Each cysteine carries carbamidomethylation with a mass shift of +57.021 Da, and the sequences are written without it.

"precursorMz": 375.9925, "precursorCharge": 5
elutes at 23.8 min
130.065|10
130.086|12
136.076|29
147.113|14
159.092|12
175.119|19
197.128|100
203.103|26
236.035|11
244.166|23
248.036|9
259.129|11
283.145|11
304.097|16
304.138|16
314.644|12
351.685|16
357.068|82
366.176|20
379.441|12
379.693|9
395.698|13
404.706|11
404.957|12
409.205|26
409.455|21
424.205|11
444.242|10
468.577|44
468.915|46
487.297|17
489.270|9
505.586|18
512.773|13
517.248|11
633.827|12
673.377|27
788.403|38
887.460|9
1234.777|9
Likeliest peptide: EITEHEIHVDWSRPK (almost certain, 99%)
Mods: none; Chemical formula: C83H126N24O26; Theoretical neutral mass: 1874.9275 Da; Share of listed intensity explained: 35%; Order taken from the database: E1-E4, E6-I7, S12-R13
Marked peaks:
| m/z | ion |
|---|---|
| 147.113 | y1 |
| 244.166 | y2 |
| 487.297 | y4 |
| 673.377 | y5 |
| 788.403 | y6 |
| 887.460 | y7 |
| 444.242 | y7²⁺ |
| 512.773 | y8²⁺ |
| 633.827 | y10²⁺ |
| 468.577 | y11³⁺ |
| 130.086 | y1-NH3 |
| 517.248 | internal HEIH |
| 159.092 | imm. W |
| 468.915 | y11³⁺ iso1 |

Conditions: Species sampled: Pocillopora acuta. Experimental condition: material: whole larvae (pool of 10); time: stage 4 settler. The digest was prepared with trypsin. The peptide ions were fragmented by HCD; the mass spectrometer was Q Exactive HF.